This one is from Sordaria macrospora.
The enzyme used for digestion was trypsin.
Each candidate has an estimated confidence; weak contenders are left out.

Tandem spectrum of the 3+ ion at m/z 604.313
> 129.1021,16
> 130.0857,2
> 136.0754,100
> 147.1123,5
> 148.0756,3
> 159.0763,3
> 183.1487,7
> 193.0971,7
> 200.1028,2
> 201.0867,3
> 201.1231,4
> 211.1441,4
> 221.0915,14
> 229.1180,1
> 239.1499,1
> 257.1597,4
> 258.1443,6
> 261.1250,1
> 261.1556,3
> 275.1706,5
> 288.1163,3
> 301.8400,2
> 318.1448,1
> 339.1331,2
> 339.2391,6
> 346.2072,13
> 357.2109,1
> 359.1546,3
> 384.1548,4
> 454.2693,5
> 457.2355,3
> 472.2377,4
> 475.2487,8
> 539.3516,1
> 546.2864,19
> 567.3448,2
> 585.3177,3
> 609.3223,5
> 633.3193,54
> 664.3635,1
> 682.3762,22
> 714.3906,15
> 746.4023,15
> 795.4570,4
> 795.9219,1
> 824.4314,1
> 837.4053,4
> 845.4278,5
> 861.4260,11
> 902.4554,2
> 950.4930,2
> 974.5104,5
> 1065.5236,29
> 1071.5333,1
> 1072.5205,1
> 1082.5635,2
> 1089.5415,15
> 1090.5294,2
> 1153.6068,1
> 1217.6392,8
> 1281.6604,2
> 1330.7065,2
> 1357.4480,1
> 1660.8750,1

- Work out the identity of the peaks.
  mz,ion
129.1021,y1-H2O
130.0857,y1-NH3
136.0754,Y immonium
147.1123,y1
159.0763,SA internal
183.1487,PL-CO internal
193.0971,a2
200.1028,AQ internal
201.0867,AE internal
201.1231,IS internal
211.1441,PL internal
221.0915,b2
229.1180,DL internal
257.1597,y2-H2O
258.1443,y2-NH3
261.1250,YP internal
275.1706,y2
288.1163,SAE internal
318.1448,GYP internal
339.2391,PLK internal
346.2072,y3
357.2109,LKD internal
359.1546,SAEA internal
384.1548,b3
457.2355,y4-H2O
472.2377,KDLD internal
475.2487,y4
546.2864,y5
567.3448,PLKDL internal
609.3223,y11^2
633.3193,y6
682.3762,PLKDLD internal
714.3906,y13^2
746.4023,y7
795.9219,y14^2
824.4314,y15^2
837.4053,b7
861.4260,y8
950.4930,b8
974.5104,y9
1065.5236,b9
1071.5333,y10-H2O
1072.5205,y10-NH3
1089.5415,y10
1217.6392,y11
1330.7065,y12

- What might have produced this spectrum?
  1. YGYPLKDLDISAEAQK [firm]

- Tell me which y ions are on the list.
  y1, y2, y3, y4, y5, y6, y7, y8, y9, y10, y11, y12, y13, y14 and y15.

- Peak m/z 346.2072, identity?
  m/z 346.2072 corresponds to y3, i.e. the last 3 residues (AQK), charge 1+.

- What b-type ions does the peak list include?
  b2, b3, b7, b8 and b9.

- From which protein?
  Ubiquitin thioesterase OTU (SMACR_03531, A0A8S9A5C9), residues 45 to 60.